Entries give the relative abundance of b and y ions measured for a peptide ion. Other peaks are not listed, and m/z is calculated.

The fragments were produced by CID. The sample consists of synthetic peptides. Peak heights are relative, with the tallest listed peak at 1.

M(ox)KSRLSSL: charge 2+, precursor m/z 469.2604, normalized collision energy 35
pk 806.4189 0.05 "b7"
pk 790.4781 0.07 "y7"
pk 719.3868 0.12 "b6"
pk 662.3832 1.00 "y6"
pk 632.3549 0.12 "b5"
pk 575.3511 0.12 "y5"
pk 519.2708 0.10 "b4"
pk 419.2500 0.14 "y4"
pk 403.7131 0.31 "b7 2+"
pk 395.7427 0.10 "y7 2+"
pk 363.1697 0.07 "b3"
pk 360.1971 0.19 "b6 2+"
pk 306.1660 0.05 "y3"
pk 276.1376 0.14 "b2"
pk 219.1339 0.17 "y2"

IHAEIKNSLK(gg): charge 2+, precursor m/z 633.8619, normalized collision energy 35
pk 1016.5735 1.00 "y8"
pk 1006.5680 0.36 "b9"
pk 945.5364 0.25 "y7"
pk 893.4839 0.08 "b8"
pk 816.4938 0.20 "y6"
pk 806.4519 0.04 "b7"
pk 703.4097 0.23 "y5"
pk 692.4090 0.05 "b6"
pk 577.3198 0.81 "y9 2+"
pk 575.3148 0.09 "y4"
pk 564.3140 0.21 "b5"
pk 503.7876 0.01 "b9 2+"
pk 461.2718 0.05 "y3"
pk 451.2299 0.15 "b4"
pk 374.2398 0.07 "y2"
pk 322.1874 0.17 "b3"
pk 261.1557 0.27 "y1"
pk 251.1503 0.48 "b2"

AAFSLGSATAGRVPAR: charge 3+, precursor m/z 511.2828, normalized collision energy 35
pk 806.4043 0.01 "b9"
pk 730.9020 0.02 "y15 2+"
pk 705.3566 0.01 "b8"
pk 695.3835 0.67 "y14 2+"
pk 643.8462 0.01 "b14 2+"
pk 634.3195 0.02 "b7"
pk 621.8493 0.48 "y13 2+"
pk 595.3198 0.05 "b13 2+"
pk 578.3333 0.29 "y12 2+"
pk 547.2875 0.04 "b6"
pk 545.7856 0.05 "b12 2+"
pk 521.7913 1.00 "y11 2+"
pk 493.2805 0.26 "y10 2+"
pk 490.2660 0.30 "b5"
pk 449.7645 0.04 "y9 2+"
pk 442.2773 0.02 "y4"
pk 414.2459 0.05 "y8 2+"
pk 377.1819 0.05 "b4"
pk 363.7221 0.03 "y7 2+"
pk 343.2088 0.03 "y3"
pk 328.2036 0.03 "y6 2+"
pk 290.1499 0.05 "b3"

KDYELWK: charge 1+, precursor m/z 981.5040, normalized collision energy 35
pk 853.4091 0.68 "y6"
pk 835.3985 1.00 "b6"
pk 738.3821 0.60 "y5"
pk 649.3192 0.47 "b5"
pk 575.3188 0.02 "y4"
pk 536.2351 0.10 "b4"
pk 446.2762 0.07 "y3"
pk 407.1925 0.03 "b3"
pk 333.1921 0.06 "y2"